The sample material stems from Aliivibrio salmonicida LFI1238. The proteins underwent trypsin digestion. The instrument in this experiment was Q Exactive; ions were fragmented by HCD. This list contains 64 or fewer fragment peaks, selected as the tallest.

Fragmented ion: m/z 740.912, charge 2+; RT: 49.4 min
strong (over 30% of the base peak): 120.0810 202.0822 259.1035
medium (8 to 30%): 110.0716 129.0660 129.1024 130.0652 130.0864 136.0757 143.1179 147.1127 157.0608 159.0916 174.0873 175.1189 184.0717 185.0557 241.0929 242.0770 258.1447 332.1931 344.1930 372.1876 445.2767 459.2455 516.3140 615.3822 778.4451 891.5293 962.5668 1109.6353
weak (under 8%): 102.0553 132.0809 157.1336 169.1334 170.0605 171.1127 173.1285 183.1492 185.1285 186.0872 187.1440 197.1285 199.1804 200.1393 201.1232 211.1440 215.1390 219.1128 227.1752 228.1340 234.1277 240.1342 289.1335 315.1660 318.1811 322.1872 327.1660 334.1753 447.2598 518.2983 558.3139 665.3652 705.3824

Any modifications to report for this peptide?
No.

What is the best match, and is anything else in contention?
NSGIFAIYVAIGQK (high)

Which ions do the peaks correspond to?
- 120.0810: imm. F
- 129.1024: y1-H2O
- 130.0864: y1-NH3
- 136.0757: imm. Y
- 143.1179: internal GI-CO
- 147.1127: y1
- 157.1336: internal AI-CO
- 171.1127: internal GI
- 174.0873: a2
- 184.0717: b2-H2O
- 185.0557: b2-NH3
- 185.1285: internal AI
- 186.0872: internal GQ
- 202.0822: b2
- 219.1128: internal FA
- 241.0929: b3-H2O
- 242.0770: b3-NH3
- 258.1447: y2-NH3
- 259.1035: b3
- 315.1660: y3-NH3
- 318.1811: internal GIF
- 332.1931: y3
- 334.1753: internal YVA
- 344.1930: a4
- 372.1876: b4
- 445.2767: y4
- 447.2598: internal AIYV
- 516.3140: y5
- 615.3822: y6
- 778.4451: y7
- 891.5293: y8
- 962.5668: y9
- 1109.6353: y10